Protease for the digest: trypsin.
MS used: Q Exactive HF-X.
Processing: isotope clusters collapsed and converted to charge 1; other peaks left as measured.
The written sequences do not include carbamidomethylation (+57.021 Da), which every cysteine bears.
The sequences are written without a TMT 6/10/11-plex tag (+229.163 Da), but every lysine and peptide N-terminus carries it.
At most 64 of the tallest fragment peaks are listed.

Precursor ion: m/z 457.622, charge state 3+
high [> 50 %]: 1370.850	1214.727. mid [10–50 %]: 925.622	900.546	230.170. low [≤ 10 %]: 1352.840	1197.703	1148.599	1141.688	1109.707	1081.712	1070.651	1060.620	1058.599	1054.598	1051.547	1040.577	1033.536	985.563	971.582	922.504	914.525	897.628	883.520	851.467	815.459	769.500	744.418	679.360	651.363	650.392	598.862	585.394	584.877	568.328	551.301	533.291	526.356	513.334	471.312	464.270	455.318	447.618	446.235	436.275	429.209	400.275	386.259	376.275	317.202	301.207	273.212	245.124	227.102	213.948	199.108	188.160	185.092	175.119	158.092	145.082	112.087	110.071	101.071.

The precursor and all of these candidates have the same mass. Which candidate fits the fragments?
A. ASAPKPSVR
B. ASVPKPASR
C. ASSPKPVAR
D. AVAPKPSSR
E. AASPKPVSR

Which one? D, AVAPKPSSR. Matches (b and y ions) = 3 for A, 5 for B, 4 for C, 10 for D and 4 for E.

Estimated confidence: firm
Annotation: 175.119 (y1+), 446.235 (y4+), 900.546 (y6+), 971.582 (y7+), 1070.651 (y8+), 301.207 (b1+), 400.275 (b2+), 471.312 (b3+), 925.622 (b5+), 1109.707 (b7+), 158.092 (y1-NH3+), 245.124 (y2-NH3+), 429.209 (y4-NH3+), 883.520 (y6-NH3+), 273.212 (a1+), 897.628 (a5+), 1081.712 (a7+), 1370.850 (parent+), 526.356 (internal APK), 112.087 (imm. R-NH3), 230.170 (cleaved tag)